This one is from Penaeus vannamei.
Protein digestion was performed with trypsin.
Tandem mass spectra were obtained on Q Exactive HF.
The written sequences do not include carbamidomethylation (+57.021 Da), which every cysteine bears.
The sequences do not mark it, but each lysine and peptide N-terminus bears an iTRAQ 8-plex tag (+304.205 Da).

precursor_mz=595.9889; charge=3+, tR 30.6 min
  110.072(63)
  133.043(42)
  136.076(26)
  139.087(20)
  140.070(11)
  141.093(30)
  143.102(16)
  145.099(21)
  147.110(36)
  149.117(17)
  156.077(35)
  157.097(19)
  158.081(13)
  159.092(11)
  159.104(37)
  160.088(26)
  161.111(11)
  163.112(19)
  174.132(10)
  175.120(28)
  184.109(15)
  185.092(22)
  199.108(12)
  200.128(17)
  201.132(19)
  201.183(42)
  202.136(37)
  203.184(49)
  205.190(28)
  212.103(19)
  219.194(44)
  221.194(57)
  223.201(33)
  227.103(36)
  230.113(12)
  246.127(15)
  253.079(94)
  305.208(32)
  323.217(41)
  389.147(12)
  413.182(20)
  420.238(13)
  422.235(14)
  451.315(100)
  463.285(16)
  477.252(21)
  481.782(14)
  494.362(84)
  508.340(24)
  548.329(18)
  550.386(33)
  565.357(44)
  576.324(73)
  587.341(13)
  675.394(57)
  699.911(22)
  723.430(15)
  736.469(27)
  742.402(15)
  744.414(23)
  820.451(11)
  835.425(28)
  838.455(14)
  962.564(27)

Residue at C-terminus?
Lysine (K).

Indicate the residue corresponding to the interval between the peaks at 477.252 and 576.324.
Taking the difference yields 99.072, in agreement with valine (V), residue mass 99.068.

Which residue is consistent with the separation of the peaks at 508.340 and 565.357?
A gap of 57.017 fits glycine (G), residue mass 57.021.

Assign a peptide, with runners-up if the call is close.
DGVVCIDGTGGK (0.99)

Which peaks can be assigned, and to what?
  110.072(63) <?>
  133.043(42) <imm(C(cam))>
  136.076(26) <?>
  139.087(20) <?>
  140.070(11) <?>
  141.093(30) <?>
  143.102(16) <?>
  145.099(21) <?>
  147.110(36) <?>
  149.117(17) <?>
  156.077(35) <?>
  157.097(19) <?>
  158.081(13) <?>
  159.092(11) <?>
  159.104(37) <?>
  160.088(26) <?>
  161.111(11) <?>
  163.112(19) <?>
  174.132(10) <?>
  175.120(28) <?>
  184.109(15) <?>
  185.092(22) <?>
  199.108(12) <?>
  200.128(17) <?>
  201.132(19) <?>
  201.183(42) <?>
  202.136(37) <?>
  203.184(49) <?>
  205.190(28) <?>
  212.103(19) <?>
  219.194(44) <?>
  221.194(57) <?>
  223.201(33) <?>
  227.103(36) <?>
  230.113(12) <?>
  246.127(15) <?>
  253.079(94) <?>
  305.208(32) <?>
  323.217(41) <?>
  389.147(12) <int(CID)>
  413.182(20) <?>
  420.238(13) <b1>
  422.235(14) <?>
  451.315(100) <y1>
  463.285(16) <?>
  477.252(21) <b2>
  481.782(14) <?>
  494.362(84) <?>
  508.340(24) <y2>
  548.329(18) <a3>
  550.386(33) <?>
  565.357(44) <y3>
  576.324(73) <b3>
  587.341(13) <?>
  675.394(57) <b4>
  699.911(22) <?>
  723.430(15) <y5>
  736.469(27) <?>
  742.402(15) <?>
  744.414(23) <?>
  820.451(11) <y6-18>
  835.425(28) <b5>
  838.455(14) <y6>
  962.564(27) <?>

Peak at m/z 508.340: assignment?
The signal at m/z 508.340 is annotated y2: the last 2 residues (GK), charge 1+.

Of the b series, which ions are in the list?
b1, b2, b3, b4 and b5.